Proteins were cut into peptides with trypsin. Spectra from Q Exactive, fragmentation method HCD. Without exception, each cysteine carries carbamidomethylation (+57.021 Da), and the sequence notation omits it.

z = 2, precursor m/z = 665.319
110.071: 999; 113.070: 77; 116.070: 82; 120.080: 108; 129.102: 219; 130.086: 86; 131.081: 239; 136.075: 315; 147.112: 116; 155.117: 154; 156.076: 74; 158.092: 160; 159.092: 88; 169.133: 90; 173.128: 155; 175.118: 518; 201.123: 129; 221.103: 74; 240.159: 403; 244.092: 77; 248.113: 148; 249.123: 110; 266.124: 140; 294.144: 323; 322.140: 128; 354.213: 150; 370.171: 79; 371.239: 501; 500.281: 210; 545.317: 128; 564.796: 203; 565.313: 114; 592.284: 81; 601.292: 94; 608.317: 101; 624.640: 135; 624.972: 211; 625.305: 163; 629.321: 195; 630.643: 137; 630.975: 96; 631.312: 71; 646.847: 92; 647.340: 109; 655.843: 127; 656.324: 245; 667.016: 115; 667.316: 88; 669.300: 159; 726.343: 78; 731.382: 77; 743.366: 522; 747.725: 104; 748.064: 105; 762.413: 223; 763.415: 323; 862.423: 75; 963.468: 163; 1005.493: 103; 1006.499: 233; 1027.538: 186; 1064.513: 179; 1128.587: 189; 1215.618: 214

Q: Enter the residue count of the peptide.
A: Residue count: 12.

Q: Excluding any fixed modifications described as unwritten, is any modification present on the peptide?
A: The answer is no.

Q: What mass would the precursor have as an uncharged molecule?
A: Multiplying (m/z − 1.00728) by 2 gives a neutral mass of 1328.623 Da.

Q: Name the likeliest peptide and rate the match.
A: GAHTTMADALWR, probability 0.99

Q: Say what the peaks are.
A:
m/z 175.118: y1
m/z 545.317: y4
m/z 731.382: y6
m/z 862.423: y7
m/z 963.468: y8
m/z 1064.513: y9
m/z 601.292: y10^2
m/z 266.124: b3
m/z 158.092: y1-17
m/z 592.284: y10-18^2
m/z 248.113: b3-18
m/z 110.071: H immonium
m/z 159.092: W immonium